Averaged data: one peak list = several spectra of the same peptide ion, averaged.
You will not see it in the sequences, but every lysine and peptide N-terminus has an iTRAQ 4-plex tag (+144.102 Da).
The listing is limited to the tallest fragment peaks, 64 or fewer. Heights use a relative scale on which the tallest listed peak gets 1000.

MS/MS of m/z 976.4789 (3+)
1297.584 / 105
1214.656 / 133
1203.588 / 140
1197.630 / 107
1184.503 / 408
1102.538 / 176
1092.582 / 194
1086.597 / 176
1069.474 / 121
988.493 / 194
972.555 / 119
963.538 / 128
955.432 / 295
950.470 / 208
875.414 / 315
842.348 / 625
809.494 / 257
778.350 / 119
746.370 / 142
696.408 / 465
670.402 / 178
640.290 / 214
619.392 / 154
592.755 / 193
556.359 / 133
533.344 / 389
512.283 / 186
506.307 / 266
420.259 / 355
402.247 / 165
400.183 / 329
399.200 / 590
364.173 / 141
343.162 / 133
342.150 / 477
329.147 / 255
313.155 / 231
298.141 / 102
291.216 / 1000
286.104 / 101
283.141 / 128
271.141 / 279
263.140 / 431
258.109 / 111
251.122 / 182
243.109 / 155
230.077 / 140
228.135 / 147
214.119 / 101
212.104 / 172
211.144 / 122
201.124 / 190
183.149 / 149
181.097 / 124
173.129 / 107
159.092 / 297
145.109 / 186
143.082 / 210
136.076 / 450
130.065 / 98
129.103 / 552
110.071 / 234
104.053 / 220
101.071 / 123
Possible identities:
#1 NM(ox)SFSDINDLSESIQNYLYLEK (almost certain)
Theoretical neutral mass: 2926.4150 Da; Share of listed intensity explained: 41%; Order not shown by the fragments: N1-F4, S5-D6, S11-I14
Annotated peaks: y1 291.216, y2 420.259, y3 533.344, y4 696.408, y5 809.494, y6 972.555, y7 1086.597, y8 1214.656, b4 640.290, b6 842.348, b7 955.432, b8 1069.474, b9 1184.503, b10 1297.584, y2-H2O 402.247, y8-NH3 1197.630, b6-CH4SO 778.350, int DIN 343.162, imm. Q 101.071, imm. M 104.053, imm. Y 136.076, tag ion 145.109

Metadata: Sample organism: Plasmodium falciparum. Fragmentation by HCD.